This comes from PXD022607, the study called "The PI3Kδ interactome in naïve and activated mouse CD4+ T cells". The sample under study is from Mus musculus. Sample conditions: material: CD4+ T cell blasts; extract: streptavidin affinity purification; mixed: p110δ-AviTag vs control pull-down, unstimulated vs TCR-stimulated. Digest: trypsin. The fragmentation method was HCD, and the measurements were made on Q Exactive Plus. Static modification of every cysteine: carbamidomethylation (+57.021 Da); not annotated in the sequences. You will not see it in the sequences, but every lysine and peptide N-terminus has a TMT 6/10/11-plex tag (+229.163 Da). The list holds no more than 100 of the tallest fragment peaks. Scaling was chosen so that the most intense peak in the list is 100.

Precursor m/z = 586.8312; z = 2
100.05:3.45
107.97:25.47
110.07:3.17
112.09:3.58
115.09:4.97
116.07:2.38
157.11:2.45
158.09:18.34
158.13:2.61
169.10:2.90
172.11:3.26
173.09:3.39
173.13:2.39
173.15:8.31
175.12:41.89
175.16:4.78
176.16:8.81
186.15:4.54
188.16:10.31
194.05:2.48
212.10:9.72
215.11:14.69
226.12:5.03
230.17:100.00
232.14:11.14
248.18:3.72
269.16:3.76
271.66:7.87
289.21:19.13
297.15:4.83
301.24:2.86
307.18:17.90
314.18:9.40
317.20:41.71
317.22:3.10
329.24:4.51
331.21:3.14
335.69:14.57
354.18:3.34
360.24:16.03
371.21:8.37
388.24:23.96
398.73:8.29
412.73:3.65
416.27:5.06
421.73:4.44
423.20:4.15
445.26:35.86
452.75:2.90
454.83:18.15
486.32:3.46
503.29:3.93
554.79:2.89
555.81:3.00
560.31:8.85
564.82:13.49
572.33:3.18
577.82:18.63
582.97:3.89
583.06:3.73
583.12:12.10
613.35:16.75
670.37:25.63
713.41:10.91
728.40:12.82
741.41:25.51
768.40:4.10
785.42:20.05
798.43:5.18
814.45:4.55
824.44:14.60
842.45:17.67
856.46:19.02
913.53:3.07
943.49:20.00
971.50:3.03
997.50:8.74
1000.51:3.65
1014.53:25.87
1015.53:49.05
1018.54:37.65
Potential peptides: {"SAGPAGATVGR": 0.99}
Chemical formula: C46[13C]4H86N15[15N]O16
Calculated mass: 1171.6512 Da
Mass error: -2.9 ppm
Explained intensity: 57%
Cleavages seen: 9 of 10
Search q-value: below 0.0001
Source protein: RAS protein activator like-3 (Rasal3, Q8C2K5)
Residues: 398-408
Species: Mus musculus
Precursor neutral mass: 1171.648 Da
Interpreted peaks: 112.09 [imm R-NH3]; 157.11 [y1-H2O]; 158.09 [y1-NH3]; 169.10 [int(PA)]; 173.09 [int(AT)]; 175.12 [y1]; 215.11 [y2-NH3]; 226.12 [int(AGP)]; 230.17 [tag ion]; 232.14 [y2]; 289.21 [a1]; 297.15 [int(AGPA)]; 314.18 [y3-NH3]; 317.20 [b1]; 331.21 [y3]; 360.24 [a2]; 388.24 [b2]; 445.26 [b3]; 503.29 [y5]; 560.31 [y6]; 577.82 [precursor-H2O 2+]; 613.35 [b5]; 670.37 [b6]; 713.41 [a7]; 728.40 [y8]; 741.41 [b7]; 768.40 [y9-NH3]; 785.42 [y9]; 814.45 [a8]; 824.44 [b8-H2O]; 842.45 [b8]; 856.46 [y10]